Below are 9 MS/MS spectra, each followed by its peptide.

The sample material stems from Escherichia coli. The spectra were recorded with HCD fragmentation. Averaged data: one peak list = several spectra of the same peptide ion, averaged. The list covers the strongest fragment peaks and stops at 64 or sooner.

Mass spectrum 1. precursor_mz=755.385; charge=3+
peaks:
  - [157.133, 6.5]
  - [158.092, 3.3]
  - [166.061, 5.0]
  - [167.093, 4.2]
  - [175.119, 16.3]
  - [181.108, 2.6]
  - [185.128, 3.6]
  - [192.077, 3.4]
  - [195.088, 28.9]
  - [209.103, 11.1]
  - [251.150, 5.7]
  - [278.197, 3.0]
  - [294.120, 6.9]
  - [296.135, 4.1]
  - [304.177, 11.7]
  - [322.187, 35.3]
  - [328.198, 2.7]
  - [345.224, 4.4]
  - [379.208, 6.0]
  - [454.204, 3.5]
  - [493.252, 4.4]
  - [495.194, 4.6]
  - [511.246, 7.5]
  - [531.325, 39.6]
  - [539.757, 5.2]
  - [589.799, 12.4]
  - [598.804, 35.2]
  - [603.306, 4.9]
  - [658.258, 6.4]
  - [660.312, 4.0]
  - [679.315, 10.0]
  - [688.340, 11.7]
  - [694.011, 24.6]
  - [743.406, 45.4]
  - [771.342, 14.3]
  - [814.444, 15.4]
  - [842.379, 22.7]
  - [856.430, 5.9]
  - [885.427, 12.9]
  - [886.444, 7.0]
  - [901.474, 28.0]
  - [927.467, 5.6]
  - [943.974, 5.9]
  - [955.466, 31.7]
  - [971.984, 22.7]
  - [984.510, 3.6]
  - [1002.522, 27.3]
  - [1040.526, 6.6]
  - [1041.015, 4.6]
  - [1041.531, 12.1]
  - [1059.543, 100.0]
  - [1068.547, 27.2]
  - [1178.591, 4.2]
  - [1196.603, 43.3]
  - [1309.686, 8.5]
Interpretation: LAHGNGEYLIHGTSAPDSVGLR
Probability correct: 0.99
Also possible: nothing close
Molecular formula: C98H154N30O32
Calculated mass: 2263.1345 Da
Taxon: Escherichia coli
Fragment annotation: a2 (157.133) | y1-17 (158.092) | int(HG-28) (167.093) | y1 (175.119) | int(AH-28) (181.108) | b2 (185.128) | int(HG) (195.088) | int(AH) (209.103) | int(IH) (251.150) | int(HGT) (296.135) | b3-18 (304.177) | b3 (322.187) | y3-17 (328.198) | y3 (345.224) | b4 (379.208) | b5 (493.252) | y5 (531.325) | y12-18(2+) (589.799) | y12(2+) (598.804) | b11(2+) (603.306) | b7 (679.315) | y20(3+) (694.011) | y7 (743.406) | y8 (814.444) | b8 (842.379) | y17(2+) (886.444) | y9 (901.474) | a9 (927.467) | b9 (955.466) | y19(2+) (971.984) | y10-18 (984.510) | y10 (1002.522) | y11-18 (1041.531) | y11 (1059.543) | b10 (1068.547) | y12-18 (1178.591) | y12 (1196.603) | y13 (1309.686)

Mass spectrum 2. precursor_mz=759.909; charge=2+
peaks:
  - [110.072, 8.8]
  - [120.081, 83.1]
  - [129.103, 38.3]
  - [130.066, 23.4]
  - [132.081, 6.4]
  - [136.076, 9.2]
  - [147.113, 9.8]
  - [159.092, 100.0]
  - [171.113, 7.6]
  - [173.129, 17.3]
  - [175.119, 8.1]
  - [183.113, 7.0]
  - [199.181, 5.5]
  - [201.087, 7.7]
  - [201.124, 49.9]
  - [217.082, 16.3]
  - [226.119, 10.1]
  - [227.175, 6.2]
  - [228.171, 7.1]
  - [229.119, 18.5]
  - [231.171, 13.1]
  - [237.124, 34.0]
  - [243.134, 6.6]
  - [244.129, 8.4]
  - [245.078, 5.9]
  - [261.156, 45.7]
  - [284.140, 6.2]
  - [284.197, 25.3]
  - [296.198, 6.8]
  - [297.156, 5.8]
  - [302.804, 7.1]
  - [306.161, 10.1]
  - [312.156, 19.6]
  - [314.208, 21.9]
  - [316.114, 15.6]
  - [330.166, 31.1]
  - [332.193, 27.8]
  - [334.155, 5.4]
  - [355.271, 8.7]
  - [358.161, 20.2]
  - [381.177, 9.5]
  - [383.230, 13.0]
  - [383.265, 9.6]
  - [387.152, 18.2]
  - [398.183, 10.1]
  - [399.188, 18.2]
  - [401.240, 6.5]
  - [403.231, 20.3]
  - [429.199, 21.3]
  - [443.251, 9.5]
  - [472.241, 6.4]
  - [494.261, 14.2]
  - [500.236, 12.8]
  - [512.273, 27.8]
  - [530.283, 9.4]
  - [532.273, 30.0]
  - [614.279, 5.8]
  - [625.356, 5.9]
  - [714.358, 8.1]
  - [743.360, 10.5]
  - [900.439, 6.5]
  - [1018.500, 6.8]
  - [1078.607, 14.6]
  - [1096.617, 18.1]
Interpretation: LGIVKPWNSTWFA
Probability correct: 0.90
Also possible: nothing close
Molecular formula: C75H107N17O17
Calculated mass: 1517.8031 Da
Taxon: Escherichia coli
Fragment annotation: immonium F (120.081) | immonium W (159.092) | b2 (171.113) | y2 (237.124) | b3 (284.197) | b6-17(2+) (296.198) | a4 (355.271) | b4 (383.265) | int(PWN) (398.183) | b10-18 (1078.607) | b10 (1096.617)

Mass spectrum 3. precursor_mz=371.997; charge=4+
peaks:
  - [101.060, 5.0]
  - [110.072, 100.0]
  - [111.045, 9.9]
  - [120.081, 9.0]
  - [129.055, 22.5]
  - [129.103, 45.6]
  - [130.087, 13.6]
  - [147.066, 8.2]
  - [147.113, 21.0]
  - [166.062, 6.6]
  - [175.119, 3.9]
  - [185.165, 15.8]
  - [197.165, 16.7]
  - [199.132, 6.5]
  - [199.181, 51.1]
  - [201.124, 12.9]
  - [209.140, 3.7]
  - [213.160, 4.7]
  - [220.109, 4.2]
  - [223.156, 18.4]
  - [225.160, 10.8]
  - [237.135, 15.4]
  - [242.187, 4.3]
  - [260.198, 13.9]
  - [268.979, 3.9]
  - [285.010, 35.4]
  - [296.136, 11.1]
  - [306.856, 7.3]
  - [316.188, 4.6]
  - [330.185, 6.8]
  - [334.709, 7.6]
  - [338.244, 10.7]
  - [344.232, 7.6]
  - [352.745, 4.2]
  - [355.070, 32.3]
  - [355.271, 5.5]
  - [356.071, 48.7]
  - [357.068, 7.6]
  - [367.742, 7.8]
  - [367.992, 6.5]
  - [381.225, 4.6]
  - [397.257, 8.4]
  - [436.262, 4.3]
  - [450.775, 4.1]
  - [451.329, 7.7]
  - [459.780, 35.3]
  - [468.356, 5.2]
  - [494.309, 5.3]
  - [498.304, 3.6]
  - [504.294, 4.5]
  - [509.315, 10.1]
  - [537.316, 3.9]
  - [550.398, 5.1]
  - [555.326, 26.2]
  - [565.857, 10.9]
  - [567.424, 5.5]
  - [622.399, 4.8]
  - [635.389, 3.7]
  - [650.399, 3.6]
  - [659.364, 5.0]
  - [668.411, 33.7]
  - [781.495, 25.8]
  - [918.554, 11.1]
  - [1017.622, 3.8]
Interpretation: KLIIVHLLGTHIK
Probability correct: 0.99
Also possible: nothing close
Molecular formula: C71H125N19O15
Calculated mass: 1483.9603 Da
Taxon: Escherichia coli
Fragment annotation: immonium H (110.072) | y1-18 (129.103) | y1-17 (130.087) | y1 (147.113) | int(IV-28) (185.165) | y3(2+) (199.132) | int(VH-28) (209.140) | int(IV) (213.160) | b2-17 (225.160) | int(VH) (237.135) | b2 (242.187) | y2 (260.198) | int(GTH) (296.136) | y8(3+) (306.856) | y6(2+) (334.709) | b3-17 (338.244) | b6-17(2+) (344.232) | b6(2+) (352.745) | b3 (355.271) | prec-17(4+) (367.742) | prec-17(4+) isotope (367.992) | y3 (397.257) | y8-18(2+) (450.775) | b4-17 (451.329) | y8(2+) (459.780) | b4 (468.356) | y4 (498.304) | y9(2+) (509.315) | y5-18 (537.316) | b5-17 (550.398) | y5 (555.326) | y10(2+) (565.857) | b5 (567.424) | y11(2+) (622.399) | y6-18 (650.399) | y6 (668.411) | y7 (781.495) | y8 (918.554) | y9 (1017.622)

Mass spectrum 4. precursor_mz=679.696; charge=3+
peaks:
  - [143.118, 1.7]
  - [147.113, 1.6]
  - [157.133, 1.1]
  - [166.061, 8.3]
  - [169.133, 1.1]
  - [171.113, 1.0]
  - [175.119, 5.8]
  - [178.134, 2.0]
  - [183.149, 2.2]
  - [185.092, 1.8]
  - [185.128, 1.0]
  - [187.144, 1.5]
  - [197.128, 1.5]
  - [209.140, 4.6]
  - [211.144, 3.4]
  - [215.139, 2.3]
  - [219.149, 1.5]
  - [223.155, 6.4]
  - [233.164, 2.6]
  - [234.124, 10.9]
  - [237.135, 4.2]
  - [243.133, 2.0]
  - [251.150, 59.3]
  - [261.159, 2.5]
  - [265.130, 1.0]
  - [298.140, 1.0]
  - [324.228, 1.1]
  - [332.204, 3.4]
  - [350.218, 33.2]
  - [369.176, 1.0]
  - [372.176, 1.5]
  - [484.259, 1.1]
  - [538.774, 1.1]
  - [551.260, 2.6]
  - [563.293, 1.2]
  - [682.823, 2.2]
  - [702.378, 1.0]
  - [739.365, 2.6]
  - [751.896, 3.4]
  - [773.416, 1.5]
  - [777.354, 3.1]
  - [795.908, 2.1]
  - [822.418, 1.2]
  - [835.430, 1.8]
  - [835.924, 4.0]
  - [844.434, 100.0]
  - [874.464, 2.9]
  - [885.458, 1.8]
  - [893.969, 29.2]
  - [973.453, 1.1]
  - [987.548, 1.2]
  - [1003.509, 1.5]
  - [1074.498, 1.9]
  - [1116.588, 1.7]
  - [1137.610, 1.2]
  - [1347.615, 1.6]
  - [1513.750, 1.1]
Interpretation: LHVPLIC[Carbamidomethyl]ITGRPESSMAR
Probability correct: 0.90
Also possible: nothing close
Molecular formula: C87H149N27O25S2
Calculated mass: 2036.0659 Da
Taxon: Escherichia coli
Fragment annotation: int(VP-28) (169.133) | y1 (175.119) | int(PL-28) (183.149) | int(IT-28) (187.144) | int(VP) (197.128) | int(HV-28) (209.140) | int(PL) (211.144) | int(IT) (215.139) | a2 (223.155) | int(HV) (237.135) | b2 (251.150) | int(PLI) (324.228) | b3 (350.218) | int(PLIC[Carbamidomethyl]) (484.259) | y5 (551.260) | y15(3+) (563.293) | y12(2+) (682.823) | y13(2+) (739.365) | y7 (777.354) | y14(2+) (795.908) | y15-18(2+) (835.430) | y15-17(2+) (835.924) | y15(2+) (844.434) | y16-17(2+) (885.458) | y16(2+) (893.969) | y9-17 (973.453) | y10-17 (1074.498) | y12-17 (1347.615)

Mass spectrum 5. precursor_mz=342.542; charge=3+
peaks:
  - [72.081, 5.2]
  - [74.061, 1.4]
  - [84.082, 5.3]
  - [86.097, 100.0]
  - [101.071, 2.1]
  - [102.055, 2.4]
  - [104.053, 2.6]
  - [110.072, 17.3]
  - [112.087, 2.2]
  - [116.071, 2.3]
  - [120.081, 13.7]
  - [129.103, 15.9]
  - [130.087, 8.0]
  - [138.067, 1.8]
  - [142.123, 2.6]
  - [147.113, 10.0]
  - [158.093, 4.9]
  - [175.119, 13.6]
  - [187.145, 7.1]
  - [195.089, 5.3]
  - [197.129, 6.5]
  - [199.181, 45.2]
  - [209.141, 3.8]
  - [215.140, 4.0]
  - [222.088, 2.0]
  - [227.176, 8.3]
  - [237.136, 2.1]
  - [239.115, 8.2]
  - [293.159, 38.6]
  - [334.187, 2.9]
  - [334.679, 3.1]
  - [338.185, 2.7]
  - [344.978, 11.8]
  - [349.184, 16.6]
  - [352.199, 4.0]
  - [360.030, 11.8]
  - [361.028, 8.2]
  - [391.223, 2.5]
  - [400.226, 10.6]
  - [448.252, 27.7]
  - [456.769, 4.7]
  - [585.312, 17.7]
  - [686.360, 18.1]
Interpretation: LIITHVSSR
Probability correct: 0.99
Also possible: nothing close
Molecular formula: C45H80N14O13
Calculated mass: 1024.6029 Da
Taxon: Escherichia coli
Fragment annotation: immonium V (72.081) | immonium T (74.061) | immonium L/I (86.097) | immonium H (110.072) | immonium R-17 (112.087) | y1-17 (158.093) | y1 (175.119) | int(IT-28) (187.145) | int(IT-18) (197.129) | a2 (199.181) | int(HV-28) (209.141) | int(IT) (215.140) | b2 (227.176) | int(HV) (237.136) | int(TH) (239.115) | y5(2+) (293.159) | int(ITH-18) (334.187) | y6-18(2+) (334.679) | int(THV) (338.185) | y3 (349.184) | int(ITH) (352.199) | y7-18(2+) (391.223) | y7(2+) (400.226) | y4 (448.252) | y8(2+) (456.769) | y5 (585.312) | y6 (686.360)

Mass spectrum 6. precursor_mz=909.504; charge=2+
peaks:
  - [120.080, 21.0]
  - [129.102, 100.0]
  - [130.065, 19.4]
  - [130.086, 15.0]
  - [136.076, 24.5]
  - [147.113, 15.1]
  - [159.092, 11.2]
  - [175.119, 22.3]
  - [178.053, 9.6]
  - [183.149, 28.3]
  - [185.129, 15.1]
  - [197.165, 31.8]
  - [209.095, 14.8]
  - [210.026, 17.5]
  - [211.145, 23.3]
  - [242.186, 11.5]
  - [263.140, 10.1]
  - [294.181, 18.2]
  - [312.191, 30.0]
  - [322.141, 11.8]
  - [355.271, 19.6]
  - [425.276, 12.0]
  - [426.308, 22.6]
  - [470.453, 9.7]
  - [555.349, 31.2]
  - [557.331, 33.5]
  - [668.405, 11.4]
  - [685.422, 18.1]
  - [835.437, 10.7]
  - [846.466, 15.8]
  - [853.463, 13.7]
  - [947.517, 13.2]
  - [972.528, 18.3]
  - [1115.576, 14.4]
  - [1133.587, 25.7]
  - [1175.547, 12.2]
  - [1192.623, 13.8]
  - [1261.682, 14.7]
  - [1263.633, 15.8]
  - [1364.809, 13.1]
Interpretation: KLLAEAGYTADKPLTIN
Probability correct: 0.99
Also possible: nothing close
Molecular formula: C82H136N20O26
Calculated mass: 1816.9935 Da
Taxon: Escherichia coli
Fragment annotation: immonium Y (136.076) | int(PL-28) (183.149) | int(LA) (185.129) | int(PL) (211.145) | b2 (242.186) | int(PLT-18) (294.181) | int(PLT) (312.191) | int(GYT) (322.141) | b3 (355.271) | int(PLTI) (425.276) | b4 (426.308) | b5 (555.349) | y5 (557.331) | y6-17 (668.405) | y6 (685.422) | b8 (846.466) | y8-18 (853.463) | b9 (947.517) | y9 (972.528) | b11-18 (1115.576) | b11 (1133.587) | y11 (1192.623) | b12 (1261.682)

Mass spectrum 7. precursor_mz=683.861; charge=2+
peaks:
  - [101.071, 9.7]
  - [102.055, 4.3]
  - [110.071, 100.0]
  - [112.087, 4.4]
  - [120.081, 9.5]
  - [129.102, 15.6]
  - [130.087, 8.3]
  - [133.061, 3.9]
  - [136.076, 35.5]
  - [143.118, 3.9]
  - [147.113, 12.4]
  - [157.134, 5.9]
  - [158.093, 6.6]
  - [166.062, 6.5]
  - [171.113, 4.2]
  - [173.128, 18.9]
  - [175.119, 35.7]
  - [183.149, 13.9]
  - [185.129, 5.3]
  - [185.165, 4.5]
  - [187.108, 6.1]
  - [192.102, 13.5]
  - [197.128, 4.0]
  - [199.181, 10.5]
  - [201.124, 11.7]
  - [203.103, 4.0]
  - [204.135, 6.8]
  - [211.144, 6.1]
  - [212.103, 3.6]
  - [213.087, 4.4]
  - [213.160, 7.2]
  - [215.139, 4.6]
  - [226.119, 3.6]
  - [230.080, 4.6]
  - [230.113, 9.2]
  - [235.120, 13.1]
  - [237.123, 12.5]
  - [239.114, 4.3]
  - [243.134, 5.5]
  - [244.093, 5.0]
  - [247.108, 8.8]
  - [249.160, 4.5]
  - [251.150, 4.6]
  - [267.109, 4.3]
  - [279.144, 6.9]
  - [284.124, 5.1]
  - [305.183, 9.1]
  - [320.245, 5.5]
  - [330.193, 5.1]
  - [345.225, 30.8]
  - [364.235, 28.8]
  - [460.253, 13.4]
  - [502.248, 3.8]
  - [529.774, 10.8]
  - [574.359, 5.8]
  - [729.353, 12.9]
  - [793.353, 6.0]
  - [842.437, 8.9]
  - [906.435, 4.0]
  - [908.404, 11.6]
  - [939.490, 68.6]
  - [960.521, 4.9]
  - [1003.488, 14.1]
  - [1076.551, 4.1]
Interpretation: LIHPIAM[Oxidation]DDGLR
Probability correct: 0.99
Also possible: nothing close
Molecular formula: C59H99N17O18S
Calculated mass: 1365.7075 Da
Fragment annotation: immonium H (110.071) | immonium R-17 (112.087) | y1-17 (158.093) | y1 (175.119) | a2 (199.181) | y3 (345.225) | b3 (364.235) | y4 (460.253) | y9(2+) (502.248) | y7-64 (729.353) | y7 (793.353) | y8-64 (842.437) | y8 (906.435) | y9-64 (939.490) | y9 (1003.488) | y10-64 (1076.551)

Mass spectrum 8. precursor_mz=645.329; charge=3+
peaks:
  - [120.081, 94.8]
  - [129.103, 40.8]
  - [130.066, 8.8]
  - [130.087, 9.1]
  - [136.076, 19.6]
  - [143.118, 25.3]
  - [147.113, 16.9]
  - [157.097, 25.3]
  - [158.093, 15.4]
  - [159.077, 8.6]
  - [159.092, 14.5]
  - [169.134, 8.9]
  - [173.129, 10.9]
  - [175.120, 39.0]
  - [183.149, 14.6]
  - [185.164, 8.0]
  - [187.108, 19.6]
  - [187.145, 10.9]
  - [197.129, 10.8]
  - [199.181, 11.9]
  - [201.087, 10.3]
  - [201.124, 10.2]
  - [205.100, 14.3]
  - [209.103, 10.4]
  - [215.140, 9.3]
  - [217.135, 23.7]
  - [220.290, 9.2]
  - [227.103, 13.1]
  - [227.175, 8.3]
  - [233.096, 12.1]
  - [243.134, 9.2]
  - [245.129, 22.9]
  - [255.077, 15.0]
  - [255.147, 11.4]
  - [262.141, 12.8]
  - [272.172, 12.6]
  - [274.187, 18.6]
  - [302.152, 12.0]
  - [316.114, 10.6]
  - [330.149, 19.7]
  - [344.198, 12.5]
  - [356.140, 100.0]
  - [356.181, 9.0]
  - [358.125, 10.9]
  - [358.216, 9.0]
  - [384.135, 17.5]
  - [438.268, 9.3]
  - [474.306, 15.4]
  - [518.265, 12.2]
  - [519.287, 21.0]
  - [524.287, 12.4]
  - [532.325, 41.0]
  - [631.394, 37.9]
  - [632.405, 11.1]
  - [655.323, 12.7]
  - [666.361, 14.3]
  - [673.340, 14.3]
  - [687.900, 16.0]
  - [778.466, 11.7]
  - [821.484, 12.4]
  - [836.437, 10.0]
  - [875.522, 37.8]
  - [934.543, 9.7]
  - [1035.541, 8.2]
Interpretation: LLDAEMADAEPFVFLPR
Probability correct: 0.99
Also possible: nothing close
Molecular formula: C89H136N20O26S
Calculated mass: 1932.9655 Da
Taxon: Escherichia coli
Fragment annotation: immonium F (120.081) | y1-17 (158.093) | y1 (175.120) | a2 (199.181) | b2 (227.175) | y2-17 (255.147) | y2 (272.172) | int(DAE) (316.114) | int(PFV) (344.198) | int(FLP) (358.216) | y7(2+) (438.268) | b5-18 (524.287) | y4 (532.325) | y5 (631.394) | y5 isotope (632.405) | b6-18 (655.323) | b6 (673.340) | y6 (778.466) | y7 (875.522)

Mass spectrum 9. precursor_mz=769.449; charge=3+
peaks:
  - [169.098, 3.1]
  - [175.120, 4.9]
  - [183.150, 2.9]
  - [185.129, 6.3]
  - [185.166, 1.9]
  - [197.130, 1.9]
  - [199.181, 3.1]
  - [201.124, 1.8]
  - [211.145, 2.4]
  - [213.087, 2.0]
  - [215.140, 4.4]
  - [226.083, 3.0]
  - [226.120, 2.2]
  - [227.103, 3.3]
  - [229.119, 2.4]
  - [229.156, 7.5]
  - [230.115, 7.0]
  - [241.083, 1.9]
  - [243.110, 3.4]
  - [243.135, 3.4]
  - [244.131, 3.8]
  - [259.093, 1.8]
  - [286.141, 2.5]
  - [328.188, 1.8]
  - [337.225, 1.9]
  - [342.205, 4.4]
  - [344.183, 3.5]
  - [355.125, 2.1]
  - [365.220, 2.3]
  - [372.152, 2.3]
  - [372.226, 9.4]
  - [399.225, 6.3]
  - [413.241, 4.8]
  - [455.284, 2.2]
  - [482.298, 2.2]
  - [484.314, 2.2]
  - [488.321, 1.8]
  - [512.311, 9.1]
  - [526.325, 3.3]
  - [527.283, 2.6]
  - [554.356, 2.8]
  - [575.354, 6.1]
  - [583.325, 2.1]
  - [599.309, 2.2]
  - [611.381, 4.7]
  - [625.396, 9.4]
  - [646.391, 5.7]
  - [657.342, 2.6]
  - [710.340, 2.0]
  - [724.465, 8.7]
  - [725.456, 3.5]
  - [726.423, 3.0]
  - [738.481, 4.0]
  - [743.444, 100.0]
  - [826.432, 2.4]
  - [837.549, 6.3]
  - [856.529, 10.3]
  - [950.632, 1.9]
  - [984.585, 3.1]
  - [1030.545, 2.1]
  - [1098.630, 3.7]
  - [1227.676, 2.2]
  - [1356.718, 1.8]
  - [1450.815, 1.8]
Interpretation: LAVDLIVLLEENQIPASTVLR
Probability correct: 0.99
Also possible: nothing close
Molecular formula: C104H180N26O32
Calculated mass: 2305.3257 Da
Taxon: Escherichia coli
Fragment annotation: int(PA) (169.098) | y1 (175.120) | int(IP-28) (183.150) | b2 (185.129) | int(TV) (201.124) | int(IP) (211.145) | int(LE-28) (215.140) | int(DL) (229.119) | int(EE-18) (241.083) | int(NQ) (243.110) | int(LE) (243.135) | int(EE) (259.093) | int(AVD) (286.141) | int(VDL) (328.188) | int(DLI) (342.205) | int(ENQ) (372.152) | y7(2+) (372.226) | b4 (399.225) | int(VLLE) (455.284) | a5 (484.314) | y4 (488.321) | b5 (512.311) | y5 (575.354) | b6 (625.396) | y6 (646.391) | b7 (724.465) | b7 isotope (725.456) | y7-17 (726.423) | y7 (743.444) | b8 (837.549) | y8 (856.529) | b9 (950.632) | y9 (984.585) | y10 (1098.630) | y11 (1227.676) | y12 (1356.718) | b13 (1450.815)